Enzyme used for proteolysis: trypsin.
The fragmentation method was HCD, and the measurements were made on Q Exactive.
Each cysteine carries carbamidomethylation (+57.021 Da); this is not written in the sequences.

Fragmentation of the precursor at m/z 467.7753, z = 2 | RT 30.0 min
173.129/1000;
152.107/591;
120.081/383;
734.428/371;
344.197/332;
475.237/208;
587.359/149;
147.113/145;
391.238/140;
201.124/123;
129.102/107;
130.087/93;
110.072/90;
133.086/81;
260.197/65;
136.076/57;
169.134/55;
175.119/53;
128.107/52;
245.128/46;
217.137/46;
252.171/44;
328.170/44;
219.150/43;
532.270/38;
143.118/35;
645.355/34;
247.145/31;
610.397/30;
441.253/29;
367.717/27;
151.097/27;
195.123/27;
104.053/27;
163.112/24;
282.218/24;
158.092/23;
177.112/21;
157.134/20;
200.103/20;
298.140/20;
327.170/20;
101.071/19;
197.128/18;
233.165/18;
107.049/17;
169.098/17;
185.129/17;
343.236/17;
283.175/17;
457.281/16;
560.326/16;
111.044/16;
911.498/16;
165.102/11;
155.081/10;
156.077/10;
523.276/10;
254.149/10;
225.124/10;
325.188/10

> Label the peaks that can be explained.
m/z 147.113: y(1) +K
m/z 260.197: y(2) +I
m/z 391.238: y(3) +M
m/z 587.359: y(4) +K[Crotonyl]
m/z 734.428: y(5) +F
m/z 367.717: y(5)(2+)
m/z 201.124: b(2) +SL
m/z 129.102: y(1)-18
m/z 130.087: y(1)-17
m/z 173.129: a(2)
m/z 328.170: internal K[Crotonyl]M
m/z 344.197: internal FK[Crotonyl]
m/z 441.253: internal K[Crotonyl]MI
m/z 457.281: internal LFK[Crotonyl]
m/z 475.237: internal FK[Crotonyl]M
m/z 104.053: M immonium
m/z 120.081: F immonium

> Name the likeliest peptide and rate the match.
SLFK[Crotonyl]MIK
Reliability: high, 99%

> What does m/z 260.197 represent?
m/z 260.197 is due to y(2), that is, the last 2 residues (IK), charge 1+.